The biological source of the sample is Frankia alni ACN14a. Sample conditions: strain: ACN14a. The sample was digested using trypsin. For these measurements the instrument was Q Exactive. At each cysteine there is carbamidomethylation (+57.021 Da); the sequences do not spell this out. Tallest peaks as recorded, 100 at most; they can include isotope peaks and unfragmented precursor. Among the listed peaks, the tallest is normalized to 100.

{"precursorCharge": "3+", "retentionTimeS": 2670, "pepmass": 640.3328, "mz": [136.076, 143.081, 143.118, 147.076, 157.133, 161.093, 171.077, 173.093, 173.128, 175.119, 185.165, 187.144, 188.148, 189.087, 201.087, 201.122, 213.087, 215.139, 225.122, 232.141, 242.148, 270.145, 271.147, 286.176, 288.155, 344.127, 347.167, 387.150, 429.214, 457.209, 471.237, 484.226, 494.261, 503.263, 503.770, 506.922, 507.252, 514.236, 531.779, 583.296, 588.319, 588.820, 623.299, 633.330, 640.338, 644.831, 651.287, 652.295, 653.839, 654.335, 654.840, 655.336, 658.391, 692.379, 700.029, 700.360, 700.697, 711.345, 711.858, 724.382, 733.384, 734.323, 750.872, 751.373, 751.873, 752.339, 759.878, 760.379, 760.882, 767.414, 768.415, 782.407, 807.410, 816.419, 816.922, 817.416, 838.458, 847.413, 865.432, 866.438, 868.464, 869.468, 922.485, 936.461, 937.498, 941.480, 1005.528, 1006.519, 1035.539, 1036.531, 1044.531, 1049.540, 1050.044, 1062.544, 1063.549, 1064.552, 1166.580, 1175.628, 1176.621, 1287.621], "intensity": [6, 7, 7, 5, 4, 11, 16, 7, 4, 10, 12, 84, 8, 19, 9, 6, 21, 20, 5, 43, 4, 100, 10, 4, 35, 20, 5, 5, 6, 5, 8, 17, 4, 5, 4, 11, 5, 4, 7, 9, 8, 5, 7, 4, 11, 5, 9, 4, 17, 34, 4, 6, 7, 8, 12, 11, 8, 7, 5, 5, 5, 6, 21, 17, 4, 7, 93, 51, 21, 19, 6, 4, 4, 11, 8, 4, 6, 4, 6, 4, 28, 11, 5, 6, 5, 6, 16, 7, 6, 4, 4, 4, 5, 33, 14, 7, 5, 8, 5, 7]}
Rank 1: STVIPDMLGHTIAVHDGR
How sure: very high
PTMs: none | Chemical formula: C82H135N25O26S | Theoretical neutral mass: 1917.9731 Da | Precursor mass error: +1.8 ppm | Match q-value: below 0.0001 | Protein match: Small ribosomal subunit protein uS19 (rpsS, Q0RRR7) | Protein positions: 38-55 | Residues the ladder does not order: S1-T2
Marked peaks: 270.145 b3-H2O, 759.878 y14²⁺, 187.144 internal TI-CO, 760.379 y14²⁺+i, 232.141 y2, 288.155 b3, 654.335 y6, 1062.544 y10, 868.464 y8, 213.087 internal PD, 760.882 y14²⁺+2i, 750.872 y14-H2O²⁺, 215.139 internal TI, 344.127 internal PDM, 767.414 y7, 189.087 b2, 653.839 y12²⁺, 484.226 y4, 751.373 y14-H2O²⁺+i, 171.077 b2-H2O, 1005.528 y9, 1063.549 y10+i, 816.419 y15²⁺, 869.468 y8+i, 161.093 a2, 271.147 b3-H2O+i, 175.119 y1, 583.296 y5, 1175.628 y11, 816.922 y15²⁺+i, 588.319 y11²⁺, 188.148 internal TI-CO+i, 711.345 y13²⁺, 531.779 y10²⁺, 1064.552 y10+2i, 655.336 y6+i, 201.122 internal TV, 768.415 y7+i, 457.209 internal IPDM, 644.831 y12-H2O²⁺, 347.167 y3, 503.263 y9²⁺, 588.820 y11²⁺+i, 173.128 internal TV-CO, 807.410 y15-H2O²⁺, 1044.531 y10-H2O, 633.330 b12²⁺, 751.873 y14-H2O²⁺+2i, 494.261 y9-H2O²⁺, 514.236 internal PDMLG, 286.176 internal TIA